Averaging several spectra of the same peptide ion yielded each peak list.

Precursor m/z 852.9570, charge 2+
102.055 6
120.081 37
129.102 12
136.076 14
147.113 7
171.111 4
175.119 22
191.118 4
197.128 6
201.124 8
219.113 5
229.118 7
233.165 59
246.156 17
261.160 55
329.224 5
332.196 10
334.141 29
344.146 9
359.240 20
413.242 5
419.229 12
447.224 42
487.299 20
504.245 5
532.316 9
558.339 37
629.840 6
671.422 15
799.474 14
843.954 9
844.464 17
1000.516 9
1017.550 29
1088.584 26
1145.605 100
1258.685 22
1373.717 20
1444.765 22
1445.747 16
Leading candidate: IFADLGAW[Dioxidation]QIAQLAR
Match probability: 0.99
Chemical formula: C78H121N21O22 | Calculated mass: 1703.8995 Da | Intensity explained: 89% | Organism: Escherichia coli | Residues the ladder does not order: I1-F2
Interpreted peaks: [(175.119, "y1 +R"), (246.156, "y2 +A"), (359.240, "y3 +L"), (487.299, "y4 +Q"), (558.339, "y5 +A"), (671.422, "y6 +I"), (799.474, "y7 +Q"), (1017.550, "y8 +W[Dioxidation]"), (1088.584, "y9 +A"), (1145.605, "y10 +G"), (1258.685, "y11 +L"), (1373.717, "y12 +D"), (1444.765, "y13 +A"), (261.160, "b2 +IF"), (332.196, "b3 +A"), (447.224, "b4 +D"), (1000.516, "y8-NH3"), (233.165, "a2"), (419.229, "a4"), (843.954, "precursor-H2O^2+"), (171.111, "LG internal"), (191.118, "FA-CO internal"), (201.124, "DL-CO internal"), (219.113, "FA internal"), (229.118, "DL internal"), (334.141, "FAD internal"), (120.081, "immonium F"), (844.464, "precursor-H2O^2+ 13C"), (1445.747, "y13 13C")]

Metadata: The sample under study is from Escherichia coli. Fragmentation by HCD.